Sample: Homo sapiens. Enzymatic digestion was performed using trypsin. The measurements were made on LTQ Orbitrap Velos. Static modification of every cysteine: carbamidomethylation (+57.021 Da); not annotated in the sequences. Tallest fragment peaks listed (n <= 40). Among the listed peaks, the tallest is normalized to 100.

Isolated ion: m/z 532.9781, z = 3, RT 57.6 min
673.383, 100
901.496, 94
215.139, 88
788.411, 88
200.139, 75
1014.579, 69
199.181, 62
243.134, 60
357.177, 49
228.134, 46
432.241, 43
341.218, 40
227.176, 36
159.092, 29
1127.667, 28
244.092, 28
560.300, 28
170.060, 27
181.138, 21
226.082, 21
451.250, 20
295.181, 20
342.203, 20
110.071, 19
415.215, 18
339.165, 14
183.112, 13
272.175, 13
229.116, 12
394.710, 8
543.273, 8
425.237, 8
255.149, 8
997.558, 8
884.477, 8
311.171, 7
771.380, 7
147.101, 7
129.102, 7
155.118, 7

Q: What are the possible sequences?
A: LENLLLLDLQHNR(+6)
Certainty: confident, 99%

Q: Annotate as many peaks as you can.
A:
- H immonium, 110.071
- y1, 181.138
- int. LL-CO, 199.181
- int. NL-CO, 200.139
- a2, 215.139
- int. EN-H2O, 226.082
- int. LL, 227.176
- int. NL, 228.134
- int. LD, 229.116
- b2, 243.134
- int. EN, 244.092
- y2, 295.181
- b3-H2O, 339.165
- int. NLL, 341.218
- int. LLD, 342.203
- b3, 357.177
- y6^2+, 394.710
- y3-NH3, 415.215
- y3, 432.241
- y7^2+, 451.250
- y4-NH3, 543.273
- y4, 560.300
- y5, 673.383
- y6-NH3, 771.380
- y6, 788.411
- y7-NH3, 884.477
- y7, 901.496
- y8-NH3, 997.558
- y8, 1014.579
- y9, 1127.667